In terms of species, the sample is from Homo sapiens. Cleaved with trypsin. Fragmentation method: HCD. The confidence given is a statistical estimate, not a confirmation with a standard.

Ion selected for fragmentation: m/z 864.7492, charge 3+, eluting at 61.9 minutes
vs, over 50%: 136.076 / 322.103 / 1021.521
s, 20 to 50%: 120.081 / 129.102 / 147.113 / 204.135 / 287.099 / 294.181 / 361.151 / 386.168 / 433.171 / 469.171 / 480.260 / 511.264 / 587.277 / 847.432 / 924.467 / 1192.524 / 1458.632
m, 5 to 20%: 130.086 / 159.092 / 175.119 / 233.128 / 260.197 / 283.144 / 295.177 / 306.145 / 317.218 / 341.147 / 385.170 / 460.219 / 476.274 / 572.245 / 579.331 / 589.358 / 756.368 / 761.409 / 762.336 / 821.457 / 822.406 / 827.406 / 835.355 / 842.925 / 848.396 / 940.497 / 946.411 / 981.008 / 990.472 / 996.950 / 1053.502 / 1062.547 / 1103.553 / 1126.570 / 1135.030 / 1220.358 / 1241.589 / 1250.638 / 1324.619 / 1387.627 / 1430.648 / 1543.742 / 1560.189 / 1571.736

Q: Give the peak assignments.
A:
- y1 +K, 147.113
- y2 +L, 260.197
- y4 +SE, 476.274
- y5 +I, 589.358
- y5^2, 295.177
- y7 +GD, 761.409
- y8 +Y, 924.467
- y9 +P, 1021.521
- y9^2, 511.264
- y18^2, 981.008
- y19^2 +Y, 1062.547
- b2 +(carb)-DY, 322.103
- b3 +F, 469.171
- b7, 946.411
- b12, 1458.632
- b13 +L, 1571.736
- y1-18, 129.102
- y1-17, 130.086
- internal PYGD, 433.171
- immonium F, 120.081
- immonium Y, 136.076

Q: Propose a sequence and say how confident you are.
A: (carb)-DYFYASRPESQALPYGDISELK (99%)

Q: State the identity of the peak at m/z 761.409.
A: The peak at m/z 761.409 is y7: the last 7 residues (GDISELK), charge 1+.

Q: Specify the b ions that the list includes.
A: b2, b3, b7, b12 and b13.

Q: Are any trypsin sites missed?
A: No site was missed.